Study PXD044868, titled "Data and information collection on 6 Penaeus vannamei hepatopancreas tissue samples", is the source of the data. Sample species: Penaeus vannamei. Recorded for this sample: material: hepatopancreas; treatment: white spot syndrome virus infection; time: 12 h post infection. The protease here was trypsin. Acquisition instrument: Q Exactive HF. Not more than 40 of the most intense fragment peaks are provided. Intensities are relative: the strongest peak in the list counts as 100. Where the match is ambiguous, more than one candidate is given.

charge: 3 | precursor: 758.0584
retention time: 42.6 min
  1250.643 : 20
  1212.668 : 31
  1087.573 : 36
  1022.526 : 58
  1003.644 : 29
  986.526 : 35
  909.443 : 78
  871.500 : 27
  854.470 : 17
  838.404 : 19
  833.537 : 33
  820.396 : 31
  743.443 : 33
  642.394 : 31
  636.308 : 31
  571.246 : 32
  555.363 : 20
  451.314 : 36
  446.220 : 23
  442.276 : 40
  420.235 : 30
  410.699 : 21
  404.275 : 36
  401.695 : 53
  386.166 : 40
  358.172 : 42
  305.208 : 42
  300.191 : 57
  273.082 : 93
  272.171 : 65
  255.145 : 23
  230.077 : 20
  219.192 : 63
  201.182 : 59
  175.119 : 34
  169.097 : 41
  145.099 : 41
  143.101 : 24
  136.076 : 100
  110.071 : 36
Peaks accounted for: 175.119 y1 +R | 272.171 y2 +P | 442.276 y4 +GL | 555.363 y5 +L | 642.394 y6 +S | 743.443 y7 +T | 871.500 y8 +Q | 986.526 y9 +D | 1087.573 y10 +T | 1250.643 y11 +Y | 420.235 b1 +(+304.21)-D | 636.308 b3 +TD | 838.404 b5 +TT | 909.443 b6 +A | 1022.526 b7 +L | 255.145 y2-NH3 | 854.470 y8-NH3 | 820.396 b5-H2O | 136.076 Y immonium
Top hit: (+304.21)-DTDTTALYTDQTSLGLPR
Chance of being right: 99%
Next best: none in contention
Modified residues: an iTRAQ 8-plex tag on the N-terminus | Elemental formula: C90[13C]7H158N25[15N]O36 | Precursor error: -0.2 ppm | Intensity explained: 46% | Backbone bonds with an ion: 14 of 17 | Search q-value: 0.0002 | Observed mass: 2271.153 Da